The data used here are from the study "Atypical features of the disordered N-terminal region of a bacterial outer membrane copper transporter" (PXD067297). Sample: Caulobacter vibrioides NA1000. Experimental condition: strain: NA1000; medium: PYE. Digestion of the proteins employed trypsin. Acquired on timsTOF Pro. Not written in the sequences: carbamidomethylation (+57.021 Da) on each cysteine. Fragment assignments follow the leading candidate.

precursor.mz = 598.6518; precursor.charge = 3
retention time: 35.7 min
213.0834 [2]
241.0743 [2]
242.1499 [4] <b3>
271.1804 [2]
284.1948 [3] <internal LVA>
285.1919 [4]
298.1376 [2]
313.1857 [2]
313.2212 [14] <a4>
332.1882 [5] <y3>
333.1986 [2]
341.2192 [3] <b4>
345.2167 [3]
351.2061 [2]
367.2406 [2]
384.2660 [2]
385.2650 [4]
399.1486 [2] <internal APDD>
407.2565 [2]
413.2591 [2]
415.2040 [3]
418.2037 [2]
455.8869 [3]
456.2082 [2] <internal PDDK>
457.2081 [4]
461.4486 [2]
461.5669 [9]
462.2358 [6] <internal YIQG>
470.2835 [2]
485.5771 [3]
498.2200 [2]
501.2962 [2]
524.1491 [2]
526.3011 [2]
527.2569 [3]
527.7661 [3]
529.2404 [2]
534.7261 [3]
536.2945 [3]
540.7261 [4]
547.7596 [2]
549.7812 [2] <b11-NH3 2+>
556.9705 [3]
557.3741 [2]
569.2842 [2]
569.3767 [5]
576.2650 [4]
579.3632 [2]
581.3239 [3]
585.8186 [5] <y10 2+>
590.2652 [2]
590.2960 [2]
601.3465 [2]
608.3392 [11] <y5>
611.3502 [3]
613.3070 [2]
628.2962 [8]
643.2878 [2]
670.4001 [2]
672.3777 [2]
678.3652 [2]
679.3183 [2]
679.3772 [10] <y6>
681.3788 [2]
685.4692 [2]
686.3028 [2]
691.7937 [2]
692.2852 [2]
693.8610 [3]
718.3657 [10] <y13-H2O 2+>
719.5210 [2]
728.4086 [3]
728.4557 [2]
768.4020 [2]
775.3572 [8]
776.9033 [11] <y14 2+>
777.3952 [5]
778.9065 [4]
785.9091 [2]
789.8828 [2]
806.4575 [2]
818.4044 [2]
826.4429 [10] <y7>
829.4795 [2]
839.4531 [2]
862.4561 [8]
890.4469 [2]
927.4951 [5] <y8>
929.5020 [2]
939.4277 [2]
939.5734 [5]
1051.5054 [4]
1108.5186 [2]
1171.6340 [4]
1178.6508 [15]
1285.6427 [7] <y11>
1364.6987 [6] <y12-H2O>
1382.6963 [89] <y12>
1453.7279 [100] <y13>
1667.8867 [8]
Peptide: AGLVAPDDKTFAYIQGK
Match confidence: very high, 99%
Modified residues: none
Formula: C82H128N20O25
Precursor error: -1.3 ppm
Bond coverage: 10 of 16
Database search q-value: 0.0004
From protein: 3-isopropylmalate dehydratase large subunit (leuC, B8GY66)
Measured neutral mass: 1792.934 Da